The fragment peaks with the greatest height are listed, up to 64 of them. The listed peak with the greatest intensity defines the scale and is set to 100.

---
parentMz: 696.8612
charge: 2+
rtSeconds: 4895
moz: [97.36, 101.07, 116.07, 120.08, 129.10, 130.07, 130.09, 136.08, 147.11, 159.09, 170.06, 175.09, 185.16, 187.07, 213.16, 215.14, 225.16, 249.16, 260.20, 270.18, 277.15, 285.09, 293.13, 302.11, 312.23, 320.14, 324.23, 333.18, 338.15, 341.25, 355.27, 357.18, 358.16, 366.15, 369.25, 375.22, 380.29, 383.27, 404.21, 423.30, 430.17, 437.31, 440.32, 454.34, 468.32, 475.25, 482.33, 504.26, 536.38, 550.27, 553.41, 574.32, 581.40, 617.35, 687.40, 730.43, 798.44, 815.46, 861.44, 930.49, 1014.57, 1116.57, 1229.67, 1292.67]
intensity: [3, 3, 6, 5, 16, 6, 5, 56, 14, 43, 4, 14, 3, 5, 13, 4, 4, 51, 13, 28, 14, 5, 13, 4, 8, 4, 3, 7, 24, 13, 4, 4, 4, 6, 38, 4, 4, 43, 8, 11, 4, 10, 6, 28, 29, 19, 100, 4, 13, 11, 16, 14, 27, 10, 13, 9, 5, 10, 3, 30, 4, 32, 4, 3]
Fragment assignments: 101.07: imm Q | 129.10: y1-18 | 130.09: y1-17 | 136.08: imm Y | 147.11: y1 | 159.09: imm W | 249.16: a2 | 277.15: b2 | 333.18: y3 | 357.18: DQL internal | 404.21: y4 | 430.17: WDQ internal | 475.25: y5 | 550.27: y10-17^2 | 574.32: y6 | 687.40: y7 | 798.44: y8-17 | 815.46: y8 | 930.49: y9 | 1116.57: y10
Top candidate: YLWDQLVAAGEK (very strong, 99%)
Mods: none
Molecular formula: C65H97N15O19
Calculated mass: 1391.7085 Da
Mass error: -0.5 ppm
Intensity explained: 39%
Cleavages seen: 9 of 11
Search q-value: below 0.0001
Taxon: Paracoccus denitrificans
Order not shown by the fragments: Y1-L2, G10-E11

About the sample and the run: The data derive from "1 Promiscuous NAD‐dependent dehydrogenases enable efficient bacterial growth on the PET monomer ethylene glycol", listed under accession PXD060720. Organism(s): Paracoccus denitrificans SD1. For digestion, trypsin was used. Peptides were fragmented with HCD and the spectra were recorded on Orbitrap Exploris 480.